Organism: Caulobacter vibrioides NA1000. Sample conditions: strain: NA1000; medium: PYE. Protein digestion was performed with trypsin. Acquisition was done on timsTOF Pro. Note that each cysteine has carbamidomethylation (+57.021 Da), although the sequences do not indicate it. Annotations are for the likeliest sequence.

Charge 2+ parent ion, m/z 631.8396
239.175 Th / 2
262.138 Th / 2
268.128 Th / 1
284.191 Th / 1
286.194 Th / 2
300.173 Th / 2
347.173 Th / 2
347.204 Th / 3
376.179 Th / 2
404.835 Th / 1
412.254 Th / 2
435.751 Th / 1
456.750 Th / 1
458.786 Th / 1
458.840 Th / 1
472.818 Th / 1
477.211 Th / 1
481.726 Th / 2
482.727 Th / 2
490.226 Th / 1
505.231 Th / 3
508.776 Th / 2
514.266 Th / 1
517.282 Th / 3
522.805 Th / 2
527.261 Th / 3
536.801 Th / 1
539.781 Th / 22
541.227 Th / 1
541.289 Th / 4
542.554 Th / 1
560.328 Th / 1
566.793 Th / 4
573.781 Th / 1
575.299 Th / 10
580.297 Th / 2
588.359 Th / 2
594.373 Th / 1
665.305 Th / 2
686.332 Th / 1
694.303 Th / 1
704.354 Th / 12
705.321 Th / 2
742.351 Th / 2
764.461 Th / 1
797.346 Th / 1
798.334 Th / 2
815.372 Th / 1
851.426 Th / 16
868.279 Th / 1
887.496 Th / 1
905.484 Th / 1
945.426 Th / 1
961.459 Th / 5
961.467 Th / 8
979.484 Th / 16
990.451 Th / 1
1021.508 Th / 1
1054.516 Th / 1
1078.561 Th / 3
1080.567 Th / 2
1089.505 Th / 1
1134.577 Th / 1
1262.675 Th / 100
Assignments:
262.138: y2 +DK
376.179: y3 +N
505.231: y4 +E
704.354: y6 +AK
851.426: y7 +F
979.484: y8 +Q
1078.561: y9 +V
539.781: y9++
575.299: y10++ +A
412.254: b4
887.496: b8
961.467: y8-H2O
481.726: y8-NH3++
566.793: y10-NH3++
1262.675: prec
347.173: QFA internal
Leading candidate: IAVQFAKENDK
Certainty: secure, 99%
PTMs: none
Error: -1.6 ppm
Explained intensity: 72%
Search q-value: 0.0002
From protein: Large ribosomal subunit protein uL10 (rplJ, B8GZW1)
Residues: 92-102
Observed mass: 1261.665 Da
Order not fixed by the main ion series: A6-K7, D10-K11